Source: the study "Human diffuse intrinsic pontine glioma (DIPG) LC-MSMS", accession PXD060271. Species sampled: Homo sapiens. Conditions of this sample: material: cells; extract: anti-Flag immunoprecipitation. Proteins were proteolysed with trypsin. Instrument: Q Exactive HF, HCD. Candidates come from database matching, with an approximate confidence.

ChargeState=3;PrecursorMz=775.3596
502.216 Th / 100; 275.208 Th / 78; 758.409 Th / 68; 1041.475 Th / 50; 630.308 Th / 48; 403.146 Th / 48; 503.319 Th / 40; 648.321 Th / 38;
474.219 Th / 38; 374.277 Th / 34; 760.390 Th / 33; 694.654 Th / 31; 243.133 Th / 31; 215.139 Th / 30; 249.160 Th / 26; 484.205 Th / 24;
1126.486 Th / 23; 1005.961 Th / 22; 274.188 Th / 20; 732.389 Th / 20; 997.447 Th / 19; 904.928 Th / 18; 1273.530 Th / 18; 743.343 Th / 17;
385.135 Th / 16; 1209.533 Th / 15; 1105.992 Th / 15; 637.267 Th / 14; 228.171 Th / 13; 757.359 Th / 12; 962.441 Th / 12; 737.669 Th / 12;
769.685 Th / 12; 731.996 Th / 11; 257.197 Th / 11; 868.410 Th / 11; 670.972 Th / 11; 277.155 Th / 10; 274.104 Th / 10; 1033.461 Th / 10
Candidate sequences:
1) LEASDC(+71.04)DHQQNSPTLERPGR (40%)
Measured neutral mass: 2323.057 Da
Peak assignments: 760.390: y13^2, 904.928: y15^2, 962.441: y16^2, 1005.961: y17^2, 670.972: y17^3, 1041.475: y18^2, 694.654: y18^3, 1105.992: y19^2, 737.669: y19^3, 243.133: b2, 997.447: y17-17^2, 215.139: a2, 769.685: precursor-17^3, 274.104: internal ASD, 403.146: internal EASD